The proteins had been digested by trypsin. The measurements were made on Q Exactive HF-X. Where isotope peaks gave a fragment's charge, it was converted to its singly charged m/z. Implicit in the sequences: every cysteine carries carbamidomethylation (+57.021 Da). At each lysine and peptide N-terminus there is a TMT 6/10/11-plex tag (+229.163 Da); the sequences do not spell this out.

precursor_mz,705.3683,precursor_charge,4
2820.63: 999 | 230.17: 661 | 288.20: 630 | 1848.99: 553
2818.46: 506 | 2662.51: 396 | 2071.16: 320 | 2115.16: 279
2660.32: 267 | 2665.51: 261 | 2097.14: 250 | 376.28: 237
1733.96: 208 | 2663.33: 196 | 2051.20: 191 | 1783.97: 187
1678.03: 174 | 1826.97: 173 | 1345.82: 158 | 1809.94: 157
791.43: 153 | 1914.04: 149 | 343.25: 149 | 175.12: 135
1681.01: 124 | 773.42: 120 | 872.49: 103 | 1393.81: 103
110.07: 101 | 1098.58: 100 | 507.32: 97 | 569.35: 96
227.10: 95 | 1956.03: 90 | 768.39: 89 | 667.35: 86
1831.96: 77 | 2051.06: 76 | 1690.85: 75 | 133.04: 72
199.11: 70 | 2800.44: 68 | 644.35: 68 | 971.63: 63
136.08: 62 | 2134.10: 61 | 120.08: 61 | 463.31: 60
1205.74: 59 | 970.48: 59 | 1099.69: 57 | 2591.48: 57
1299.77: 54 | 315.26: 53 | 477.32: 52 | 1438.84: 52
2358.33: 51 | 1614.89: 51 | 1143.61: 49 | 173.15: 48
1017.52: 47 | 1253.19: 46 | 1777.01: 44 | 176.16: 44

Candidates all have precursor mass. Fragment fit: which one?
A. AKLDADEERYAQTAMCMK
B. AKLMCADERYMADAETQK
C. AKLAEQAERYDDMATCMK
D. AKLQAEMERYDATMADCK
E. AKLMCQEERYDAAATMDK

Final answer: C, AKLAEQAERYDDMATCMK. Matched b and y ions by option: 5 for A, 1 for B, 11 for C, 2 for D and 1 for E.

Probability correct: 99%
Ions assigned: 133.04: imm C(cam); 136.08: imm Y; 230.17: tag ion; 376.28: y1; 507.32: y2; 667.35: y3; 768.39: y4; 970.48: y6; 971.63: b5; 1017.52: b14-NH3^2; 1099.69: b6; 1299.77: b8; 1438.84: b9-NH3; 1733.96: b11; 1831.96: b12-NH3; 1848.99: b12; 2051.06: b14; 2134.10: b15-H2O; 2818.46: precursor